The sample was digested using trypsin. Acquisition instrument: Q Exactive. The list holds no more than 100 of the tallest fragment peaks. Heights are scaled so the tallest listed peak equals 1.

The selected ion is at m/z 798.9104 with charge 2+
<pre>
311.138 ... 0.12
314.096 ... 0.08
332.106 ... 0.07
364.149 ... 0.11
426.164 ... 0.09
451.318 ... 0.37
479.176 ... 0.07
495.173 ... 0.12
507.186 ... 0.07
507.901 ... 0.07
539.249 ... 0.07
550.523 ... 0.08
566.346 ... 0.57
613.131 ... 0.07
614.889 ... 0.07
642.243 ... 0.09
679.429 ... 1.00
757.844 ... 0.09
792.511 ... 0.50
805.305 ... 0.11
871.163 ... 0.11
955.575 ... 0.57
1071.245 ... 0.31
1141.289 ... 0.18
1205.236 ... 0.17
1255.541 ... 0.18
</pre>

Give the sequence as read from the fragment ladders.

The precursor ion (m/z 798.9104, charge 2+) has a neutral mass of 1595.806 Da.

The y ions, taken from the C-terminus, build up from water plus a proton (19.018):
y1 451.318: +432.300 = K(+304.21)
y2 566.346: +115.028 = D
y3 679.429: +113.083 = L/I
y4 792.511: +113.082 = L/I
y5 955.575: +163.064 = Y
The last y ion falls 641.24 short of MH+, which corresponds to a gap that this step does not resolve

b series, read from the N-terminus, beginning at a proton (1.007):
b ion 495.173: +494.166 = a gap that this step does not resolve
b ion 642.243: +147.070 = F
b ion 805.305: +163.062 = Y

Together the steps give <494.166>FYLLDK[+304.2071], with each open stretch written as its mass. Read L as L or I.

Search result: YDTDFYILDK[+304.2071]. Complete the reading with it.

The gap of 494.166 is YDTD, calculated 494.165.
Its calculated mass is 1595.804 Da, and the precursor gives 1595.806.

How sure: very strong
Assigned peaks: {"679.429": "y3", "566.346": "y2", "955.575": "y5", "792.511": "y4", "451.318": "y1", "311.138": "internal FY", "495.173": "b4", "805.305": "b6", "364.149": "internal TDF", "642.243": "b5", "426.164": "internal DFY", "314.096": "internal DTD-H2O", "479.176": "internal DTDF", "539.249": "internal DFYI", "332.106": "internal DTD"}